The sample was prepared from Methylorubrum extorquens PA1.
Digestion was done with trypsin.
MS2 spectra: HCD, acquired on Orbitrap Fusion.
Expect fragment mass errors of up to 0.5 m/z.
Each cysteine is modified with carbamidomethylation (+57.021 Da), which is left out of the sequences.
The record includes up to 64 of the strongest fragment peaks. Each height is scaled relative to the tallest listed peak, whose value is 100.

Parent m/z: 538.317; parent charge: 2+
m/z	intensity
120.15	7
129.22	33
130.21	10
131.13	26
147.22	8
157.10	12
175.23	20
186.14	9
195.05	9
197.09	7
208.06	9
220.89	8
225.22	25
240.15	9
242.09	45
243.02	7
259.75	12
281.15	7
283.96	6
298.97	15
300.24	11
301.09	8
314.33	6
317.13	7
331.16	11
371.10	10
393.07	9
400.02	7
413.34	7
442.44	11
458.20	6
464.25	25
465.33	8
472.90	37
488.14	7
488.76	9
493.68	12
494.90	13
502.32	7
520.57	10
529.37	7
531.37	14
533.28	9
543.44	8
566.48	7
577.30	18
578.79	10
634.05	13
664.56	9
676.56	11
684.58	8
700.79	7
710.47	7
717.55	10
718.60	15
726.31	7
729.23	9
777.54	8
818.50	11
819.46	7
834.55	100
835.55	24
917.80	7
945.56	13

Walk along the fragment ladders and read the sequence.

Given a precursor m/z of 538.317 and a charge of 2+, the neutral mass equals 1074.619 Da.

y series from the C-terminal end, starting value H2O + H+ (19.018):
y1 175.23: +156.21 = R
y3 393.07: +217.84 = possibly A + F, or A + M(+15.99), or M + S (order not shown)
y4 464.25: +71.18 = A
y5 577.30: +113.05 = L/I
y6 676.56: +99.26 = V
y7 777.54: +100.98 = T
y8 834.55: +57.01 = G
Last y ion to MH+: 241.08 = possibly K/Q + L/I (order not shown)

We read the b series from the N-terminus, starting from a proton (1.007):
b2 242.09: +241.08 = possibly K/Q + L/I (order not shown)
b3 298.97: +56.88 = G
b4 400.02: +101.05 = T

Reading, N- to C-terminus: <gap 241.08>GTVLA<gap 217.84>R (unresolved stretches are given as masses). Each L may be isoleucine.

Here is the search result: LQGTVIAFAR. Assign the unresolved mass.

241.08 Da is LQ, whose residues add up to 241.143.
217.84 Da is FA, whose residues add up to 218.106.
The whole peptide comes to 1074.619 Da, against 1074.619 measured.

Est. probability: 0.99
Peak annotations:
m/z 120.15: imm. F
m/z 157.10: y_1-H2O
m/z 175.23: y_1
m/z 225.22: b_2-NH3
m/z 242.09: b_2
m/z 281.15: b_3-H2O
m/z 298.97: b_3
m/z 393.07: y_3
m/z 400.02: b_4
m/z 464.25: y_4
m/z 465.33: y_4 13C
m/z 472.90: y_9-H2O²⁺
m/z 529.37: precursor-H2O²⁺
m/z 577.30: y_5
m/z 676.56: y_6
m/z 777.54: y_7
m/z 834.55: y_8
m/z 835.55: y_8 13C
m/z 945.56: y_9-NH3